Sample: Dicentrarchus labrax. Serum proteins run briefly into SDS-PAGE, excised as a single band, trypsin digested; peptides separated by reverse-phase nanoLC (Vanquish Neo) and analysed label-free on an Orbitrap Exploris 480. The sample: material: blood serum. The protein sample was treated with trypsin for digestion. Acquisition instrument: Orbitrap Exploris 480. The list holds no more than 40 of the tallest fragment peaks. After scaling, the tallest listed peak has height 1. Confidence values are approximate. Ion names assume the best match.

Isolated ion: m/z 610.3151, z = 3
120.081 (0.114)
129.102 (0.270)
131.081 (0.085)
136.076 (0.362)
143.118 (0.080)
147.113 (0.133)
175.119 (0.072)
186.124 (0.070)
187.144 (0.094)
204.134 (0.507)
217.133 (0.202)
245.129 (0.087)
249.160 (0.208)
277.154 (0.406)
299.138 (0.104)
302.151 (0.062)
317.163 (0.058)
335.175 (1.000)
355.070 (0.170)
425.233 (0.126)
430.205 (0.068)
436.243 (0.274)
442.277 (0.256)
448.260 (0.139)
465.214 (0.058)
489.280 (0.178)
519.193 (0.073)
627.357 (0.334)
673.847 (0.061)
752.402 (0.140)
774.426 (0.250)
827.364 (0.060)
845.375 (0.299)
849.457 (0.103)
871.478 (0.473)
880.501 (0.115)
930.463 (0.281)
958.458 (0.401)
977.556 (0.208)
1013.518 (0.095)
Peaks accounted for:
* 175.12 = y1 +R
* 442.28 = y4 +PIG
* 627.36 = y6 +GQ
* 774.43 = y7 +F
* 871.48 = y8 +P
* 436.24 = y8++
* 845.38 = b8
* 958.46 = b9 +L
* 827.36 = b8-H2O
* 930.46 = a9
* 302.15 = internal-PFG
* 430.21 = internal-PFGQ
* 120.08 = Imm-F
Proposed peptide: EGERQTSGLPFGQPIGR - 0.90
Mods: none
Elemental formula: C78H125N25O26
Error: +0.4 ppm
Bonds covered: 6 of 16
Source protein: Inter-alpha-trypsin inhibitor heavy chain 3b, tandem duplicate 1 (LOC127372346, A0A8P4KPX1)
Neutral mass: 1827.923 Da
Order taken from the database: E1-G8, G12-Q13, P14-G16